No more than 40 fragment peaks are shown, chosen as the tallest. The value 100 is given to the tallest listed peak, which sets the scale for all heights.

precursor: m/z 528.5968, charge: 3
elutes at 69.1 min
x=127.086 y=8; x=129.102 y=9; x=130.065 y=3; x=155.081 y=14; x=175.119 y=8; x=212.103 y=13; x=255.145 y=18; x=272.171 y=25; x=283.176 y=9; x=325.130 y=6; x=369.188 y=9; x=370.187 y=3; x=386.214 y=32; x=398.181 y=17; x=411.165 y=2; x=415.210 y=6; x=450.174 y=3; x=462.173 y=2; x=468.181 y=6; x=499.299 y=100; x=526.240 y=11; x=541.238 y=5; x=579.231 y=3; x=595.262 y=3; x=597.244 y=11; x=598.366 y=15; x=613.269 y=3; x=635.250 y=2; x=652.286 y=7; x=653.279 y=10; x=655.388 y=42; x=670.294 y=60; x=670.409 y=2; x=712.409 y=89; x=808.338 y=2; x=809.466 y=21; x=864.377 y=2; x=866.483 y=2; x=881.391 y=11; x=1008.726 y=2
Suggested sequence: M(+15.99)WQQQGPGGVINPR
Probability correct: 0.98
Elemental formula: C68H106N22O20S
Precursor mass error: +0.7 ppm
Cleavages seen: 9 of 13
Observed mass: 1582.769 Da
Order not shown by the fragments: M1-Q5
Annotated peaks: 127.09 -> internal-GP-28 | 155.08 -> internal-GP | 175.12 -> y1 | 212.10 -> internal-NP | 255.15 -> y2-17 | 272.17 -> y2 | 369.19 -> y3-17 | 386.21 -> y3 | 398.18 -> b3-64 | 499.30 -> y4 | 526.24 -> b4-64 | 598.37 -> y5 | 655.39 -> y6 | 712.41 -> y7 | 809.47 -> y8 | 866.48 -> y9

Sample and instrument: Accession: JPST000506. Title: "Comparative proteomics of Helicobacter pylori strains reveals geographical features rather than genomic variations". Experimental condition: organism: Helicobacter pylori. Enzyme: trypsin.